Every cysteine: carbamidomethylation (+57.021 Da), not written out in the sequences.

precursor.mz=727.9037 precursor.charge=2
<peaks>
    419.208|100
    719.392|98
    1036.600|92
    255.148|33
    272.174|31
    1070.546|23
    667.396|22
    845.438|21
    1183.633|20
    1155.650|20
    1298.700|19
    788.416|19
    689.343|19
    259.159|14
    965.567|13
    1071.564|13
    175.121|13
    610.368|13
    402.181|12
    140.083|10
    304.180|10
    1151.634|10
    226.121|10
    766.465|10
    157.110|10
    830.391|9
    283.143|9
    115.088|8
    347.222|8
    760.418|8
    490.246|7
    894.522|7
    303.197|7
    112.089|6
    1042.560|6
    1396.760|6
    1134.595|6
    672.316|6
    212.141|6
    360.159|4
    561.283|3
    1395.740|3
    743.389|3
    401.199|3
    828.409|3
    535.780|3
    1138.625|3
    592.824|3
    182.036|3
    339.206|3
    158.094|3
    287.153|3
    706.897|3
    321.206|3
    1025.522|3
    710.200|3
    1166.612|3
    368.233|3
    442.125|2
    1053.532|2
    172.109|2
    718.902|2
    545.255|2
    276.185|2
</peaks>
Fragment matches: y1 +R 175.12, y2 +P 272.17, y5 +PQI 610.37, y6 +G 667.40, y7 +V 766.47, y8 +Q 894.52, y9 +A 965.57, y10 +A 1036.60, y11 +D 1151.63, y12 +F 1298.70, b2 +RF 304.18, b3 +D 419.21, b4 +A 490.25, b5 +A 561.28, b6 +Q 689.34, b7 +V 788.42, b8 +G 845.44, b10 +PQ 1070.55, b10++ 535.78, b11 +I 1183.63, y1-H2O 157.11, y1-NH3 158.09, y2-NH3 255.15, y3-NH3 368.23, y11-NH3 1134.60, b2-NH3 287.15, b3-H2O 401.20, b3-NH3 402.18, b6-NH3 672.32, b8-NH3 828.41, b11-NH3 1166.61, a2 276.19, a7 760.42, a10 1042.56, precursor-H2O++ 718.90, precursor-NH3++ 719.39, internal-PQ 226.12, internal-GPQ 283.14, internal-PQI 339.21, immonium R-NH3 112.09
Peptide: RFDAAQVGPQIPR
Posterior probability: 99%
Close rivals: none
Chemical formula: C64H103N21O18; Theoretical neutral mass: 1453.7790 Da; Precursor mass error: +9.5 ppm; Explained intensity: 83%; Bond coverage: 11 of 12; Protein: F-box/LRR-repeat protein 15 (FBXL15, Q9H469); Position in protein: 64-76; Species: Homo sapiens; Measured neutral mass: 1453.793 Da

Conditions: The sample was prepared from Homo sapiens. Proteins were subjected to digestion with trypsin. Fragmented by HCD.